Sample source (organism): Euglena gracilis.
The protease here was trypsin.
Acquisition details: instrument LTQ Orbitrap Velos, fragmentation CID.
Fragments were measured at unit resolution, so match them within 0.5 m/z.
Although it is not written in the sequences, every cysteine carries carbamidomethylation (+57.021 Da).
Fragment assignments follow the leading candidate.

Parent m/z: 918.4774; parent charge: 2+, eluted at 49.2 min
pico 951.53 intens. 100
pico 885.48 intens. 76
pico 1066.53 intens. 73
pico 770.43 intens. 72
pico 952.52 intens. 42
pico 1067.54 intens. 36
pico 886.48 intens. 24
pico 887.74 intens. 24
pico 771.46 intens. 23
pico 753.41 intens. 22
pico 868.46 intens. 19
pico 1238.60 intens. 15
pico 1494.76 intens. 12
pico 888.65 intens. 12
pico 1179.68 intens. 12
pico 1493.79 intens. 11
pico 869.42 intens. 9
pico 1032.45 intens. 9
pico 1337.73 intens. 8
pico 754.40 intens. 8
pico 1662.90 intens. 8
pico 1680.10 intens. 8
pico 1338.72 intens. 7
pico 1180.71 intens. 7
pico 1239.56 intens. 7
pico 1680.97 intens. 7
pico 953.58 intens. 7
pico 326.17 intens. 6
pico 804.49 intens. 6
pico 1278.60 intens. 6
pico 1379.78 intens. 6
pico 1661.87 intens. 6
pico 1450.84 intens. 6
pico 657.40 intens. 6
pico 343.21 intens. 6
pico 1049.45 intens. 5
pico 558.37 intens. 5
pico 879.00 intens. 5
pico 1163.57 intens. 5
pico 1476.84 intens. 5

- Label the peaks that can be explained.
  343.21: y3, 558.37: y5, 657.40: y6, 804.49: y7, 951.53: y8, 1066.53: y9, 1238.60: y11, 1337.73: y12, 1450.84: y13, 770.43: b7, 885.48: b8, 1032.45: b9, 1179.68: b10, 1278.60: b11, 1379.78: b12, 1493.79: b13, 326.17: y3-NH3, 1049.45: y9-NH3, 1163.57: y10-H2O, 1662.90: y15-NH3, 753.41: b7-NH3, 868.46: b8-NH3, 1476.84: b13-NH3, 754.40: b7-NH3 iso1, 771.46: b7 iso1, 869.42: b8-NH3 iso1, 886.48: b8 iso1, 952.52: y8 iso1, 1067.54: y9 iso1, 1180.71: b10 iso1, 1239.56: y11 iso1, 1338.72: y12 iso1, 1494.76: b13 iso1

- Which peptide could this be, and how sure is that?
  1. RTQIVGDDFFVTNPAR | 0.99

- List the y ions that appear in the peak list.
  y3, y5, y6, y7, y8, y9, y11, y12 and y13.

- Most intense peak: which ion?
  It is y8 at m/z 951.53: the last 8 residues (FFVTNPAR), charge 1+.

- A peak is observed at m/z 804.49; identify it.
  Ion y7 is the peak at m/z 804.49: the last 7 residues (FVTNPAR), charge 1+.